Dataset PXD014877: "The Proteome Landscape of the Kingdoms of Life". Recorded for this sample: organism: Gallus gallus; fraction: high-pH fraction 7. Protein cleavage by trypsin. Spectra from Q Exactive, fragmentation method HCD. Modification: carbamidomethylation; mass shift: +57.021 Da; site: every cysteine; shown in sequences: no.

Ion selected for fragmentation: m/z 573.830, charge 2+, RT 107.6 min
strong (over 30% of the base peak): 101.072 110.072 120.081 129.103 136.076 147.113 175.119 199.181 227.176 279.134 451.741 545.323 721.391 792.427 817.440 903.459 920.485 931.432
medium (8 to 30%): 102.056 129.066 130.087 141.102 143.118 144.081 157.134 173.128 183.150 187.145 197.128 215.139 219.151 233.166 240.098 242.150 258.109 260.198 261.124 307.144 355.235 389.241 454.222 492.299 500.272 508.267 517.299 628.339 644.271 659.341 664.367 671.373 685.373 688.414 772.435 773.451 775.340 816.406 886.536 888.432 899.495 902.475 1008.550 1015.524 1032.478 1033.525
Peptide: LLQAGFQELK [0.99]
PTMs: none | Chemical formula: C53H87N13O15 | Theoretical neutral mass: 1145.6445 Da | Measured neutral mass: 1145.645 Da
Fragment assignments:
* 147.113 = y1+
* 260.198 = y2+
* 389.241 = y3+
* 517.299 = y4+
* 664.367 = y5+
* 721.391 = y6+
* 792.427 = y7+
* 920.485 = y8+
* 227.176 = b2+
* 355.235 = b3+
* 129.103 = y1-H2O+
* 130.087 = y1-NH3+
* 500.272 = y4-NH3+
* 902.475 = y8-H2O+
* 903.459 = y8-NH3+
* 451.741 = y8-H2O++
* 199.181 = a2+
* 129.066 = internal AG
* 240.098 = internal QE-H2O
* 242.150 = internal LQ
* 258.109 = internal QE
* 101.072 = Q immonium
* 102.056 = E immonium
* 120.081 = F immonium